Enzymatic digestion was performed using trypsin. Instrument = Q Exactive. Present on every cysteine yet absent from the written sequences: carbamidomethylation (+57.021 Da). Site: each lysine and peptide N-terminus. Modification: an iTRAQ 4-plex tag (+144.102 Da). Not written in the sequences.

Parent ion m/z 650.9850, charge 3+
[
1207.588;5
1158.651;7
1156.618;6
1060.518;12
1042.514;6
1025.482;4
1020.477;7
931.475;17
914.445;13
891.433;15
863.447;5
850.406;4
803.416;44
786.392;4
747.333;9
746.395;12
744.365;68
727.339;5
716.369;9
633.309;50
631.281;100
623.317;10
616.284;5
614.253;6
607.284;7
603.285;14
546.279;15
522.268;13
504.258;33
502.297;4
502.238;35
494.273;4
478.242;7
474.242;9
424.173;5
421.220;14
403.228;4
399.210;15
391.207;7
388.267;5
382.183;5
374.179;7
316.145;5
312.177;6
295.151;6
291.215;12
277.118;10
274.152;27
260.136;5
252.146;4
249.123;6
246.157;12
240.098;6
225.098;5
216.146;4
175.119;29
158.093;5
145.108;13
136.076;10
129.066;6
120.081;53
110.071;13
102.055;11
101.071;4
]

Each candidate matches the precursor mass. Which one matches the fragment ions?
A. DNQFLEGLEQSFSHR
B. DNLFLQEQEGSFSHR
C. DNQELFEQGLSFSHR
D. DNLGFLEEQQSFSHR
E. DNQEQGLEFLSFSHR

DNQELFEQGLSFSHR, option C.

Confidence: confident
Assignments:
imm(Q): 101.071
imm(E): 102.055
imm(H): 110.071
imm(F): 120.081
intact tag: 145.108
y1-NH3: 158.093
y1: 175.119
SH internal: 225.098
FE-CO internal: 249.123
b1: 260.136
FE internal: 277.118
y2-NH3: 295.151
y2: 312.177
b2: 374.179
y3-NH3: 382.183
y3: 399.210
a3: 474.242
b3: 502.238
y4: 546.279
a4: 603.285
b4-NH3: 614.253
y5-NH3: 616.284
b4: 631.281
y5: 633.309
a5: 716.369
b5-NH3: 727.339
b5: 744.365
y6: 746.395
y7-NH3: 786.392
y7: 803.416
b6: 891.433
y8-NH3: 914.445
y8: 931.475
b7: 1020.477
y9-H2O: 1042.514
y9: 1060.518
y10: 1207.588